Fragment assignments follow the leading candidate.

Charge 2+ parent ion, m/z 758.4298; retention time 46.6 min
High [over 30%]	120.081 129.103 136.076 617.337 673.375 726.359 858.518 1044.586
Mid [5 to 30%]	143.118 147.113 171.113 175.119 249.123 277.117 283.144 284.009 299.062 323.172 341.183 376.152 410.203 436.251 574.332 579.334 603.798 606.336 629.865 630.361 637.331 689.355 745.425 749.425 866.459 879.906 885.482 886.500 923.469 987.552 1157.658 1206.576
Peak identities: 143.118 (a2), 171.113 (b2), 175.119 (y1), 341.183 (b4-H2O), 579.334 (y10 2+), 617.337 (y5), 629.865 (y11 2+), 673.375 (y12 2+), 745.425 (y6), 749.425 (parent-H2O 2+), 858.518 (y7), 987.552 (y8), 1044.586 (y9), 1157.658 (y10)
Candidate sequences:
1. GLSTLGELKQNLSR, probability 99%
Calculated mass: 1514.8417 Da
Error: +2.2 ppm
Backbone bonds with an ion: 9 of 13
Species: Homo sapiens

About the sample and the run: Taxon: Homo sapiens. Spectra were acquired by HCD fragmentation.